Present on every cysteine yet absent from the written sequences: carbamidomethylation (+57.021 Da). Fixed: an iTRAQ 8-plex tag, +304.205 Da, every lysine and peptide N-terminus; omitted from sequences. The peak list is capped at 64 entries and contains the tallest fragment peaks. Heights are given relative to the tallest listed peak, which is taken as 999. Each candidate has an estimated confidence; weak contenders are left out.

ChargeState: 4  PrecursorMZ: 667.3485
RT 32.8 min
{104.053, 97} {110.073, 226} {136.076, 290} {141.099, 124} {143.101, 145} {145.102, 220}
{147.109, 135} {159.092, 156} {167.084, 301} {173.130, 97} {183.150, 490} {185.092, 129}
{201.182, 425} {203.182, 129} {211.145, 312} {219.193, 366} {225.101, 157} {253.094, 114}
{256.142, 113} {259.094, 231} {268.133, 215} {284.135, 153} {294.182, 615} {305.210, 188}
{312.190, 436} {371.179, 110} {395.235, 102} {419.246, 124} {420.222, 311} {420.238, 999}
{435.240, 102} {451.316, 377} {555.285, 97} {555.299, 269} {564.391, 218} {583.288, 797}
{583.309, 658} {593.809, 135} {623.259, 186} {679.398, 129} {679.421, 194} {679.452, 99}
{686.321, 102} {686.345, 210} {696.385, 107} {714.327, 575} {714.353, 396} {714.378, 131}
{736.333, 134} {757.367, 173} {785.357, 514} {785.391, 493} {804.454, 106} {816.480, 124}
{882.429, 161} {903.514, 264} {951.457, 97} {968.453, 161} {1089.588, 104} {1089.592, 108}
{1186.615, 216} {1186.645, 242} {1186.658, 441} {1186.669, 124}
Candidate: DYMAPSTPITVPWSHDLK
Posterior probability: 0.99
PTMs: only the fixed ones
Molecular formula: C108[13C]14H188N28[15N]2O34S
Intensity explained: 44%
Bonds covered: 11 of 17
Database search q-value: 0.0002
Neutral mass: 2665.365 Da
Fragment annotation: 104.05 (imm. M), 110.07 (imm. H), 136.08 (imm. Y), 159.09 (imm. W), 294.18 (TPI-H2O internal), 305.21 (whole tag), 312.19 (TPI internal), 420.24 (b1), 451.32 (y1), 555.30 (a2), 583.31 (b2), 679.42 (y3), 686.35 (a3), 714.35 (b3), 736.33 (PWSHDL internal), 785.39 (b4), 816.48 (y4), 882.43 (b5), 903.51 (y5), 951.46 (b6-H2O), 1089.59 (y6), 1186.66 (y7)

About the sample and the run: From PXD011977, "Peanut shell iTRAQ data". Sample source (organism): Arachis hypogaea. Sample conditions: run type: fraction series; material: shell; extract: high-pH reversed-phase peptide fraction; itraq channels: mixed treatment conditions. Proteolysis: trypsin. Spectrometer: TripleTOF 5600.